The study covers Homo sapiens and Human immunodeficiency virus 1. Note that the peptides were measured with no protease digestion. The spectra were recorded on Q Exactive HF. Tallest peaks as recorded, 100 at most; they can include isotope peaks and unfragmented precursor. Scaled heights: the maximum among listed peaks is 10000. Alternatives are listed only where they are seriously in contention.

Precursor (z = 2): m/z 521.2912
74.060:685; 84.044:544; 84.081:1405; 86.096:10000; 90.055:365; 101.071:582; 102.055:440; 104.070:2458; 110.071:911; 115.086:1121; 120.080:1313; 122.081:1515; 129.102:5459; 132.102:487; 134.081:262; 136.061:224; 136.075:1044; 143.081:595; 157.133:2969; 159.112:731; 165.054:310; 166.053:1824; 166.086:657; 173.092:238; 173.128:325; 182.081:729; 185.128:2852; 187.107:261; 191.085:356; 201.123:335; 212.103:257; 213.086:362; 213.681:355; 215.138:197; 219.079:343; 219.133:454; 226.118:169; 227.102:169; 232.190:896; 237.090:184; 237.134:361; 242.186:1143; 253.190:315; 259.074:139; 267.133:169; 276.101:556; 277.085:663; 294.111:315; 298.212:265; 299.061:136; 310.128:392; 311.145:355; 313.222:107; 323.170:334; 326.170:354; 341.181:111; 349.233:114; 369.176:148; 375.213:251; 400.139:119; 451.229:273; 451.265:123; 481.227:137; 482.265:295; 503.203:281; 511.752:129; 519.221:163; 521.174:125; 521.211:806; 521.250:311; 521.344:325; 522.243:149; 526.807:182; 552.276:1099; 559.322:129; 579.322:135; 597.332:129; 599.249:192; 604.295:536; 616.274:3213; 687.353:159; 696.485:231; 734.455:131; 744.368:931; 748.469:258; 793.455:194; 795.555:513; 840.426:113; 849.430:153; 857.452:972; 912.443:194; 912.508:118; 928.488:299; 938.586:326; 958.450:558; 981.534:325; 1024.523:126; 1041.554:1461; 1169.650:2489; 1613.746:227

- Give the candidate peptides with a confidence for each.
  LAIKPPQQM[+15.9949] (99%)

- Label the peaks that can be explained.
  84.044 immonium Q-NH3, 84.081 immonium K-NH3, 86.096 immonium L/I, 101.071 immonium Q, 102.055 y1-CH4SO, 157.133 a2, 166.053 y1, 185.128 b2, 276.101 y2-H2O, 277.085 y2-NH3, 294.111 y2, 298.212 b3, 313.222 int(AIK), 323.170 int(PPQ), 451.229 int(PPQQ), 451.265 int(KPPQ), 519.221 y4, 552.276 y5-CH4SO, 599.249 y5-NH3, 616.274 y5, 744.368 y6, 748.469 b7, 793.455 y7-CH4SO, 840.426 y7-NH3, 857.452 y7, 928.488 y8

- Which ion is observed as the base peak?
  The ion immonium L/I gives the peak at m/z 86.096; it corresponds to the immonium ion of leucine or isoleucine.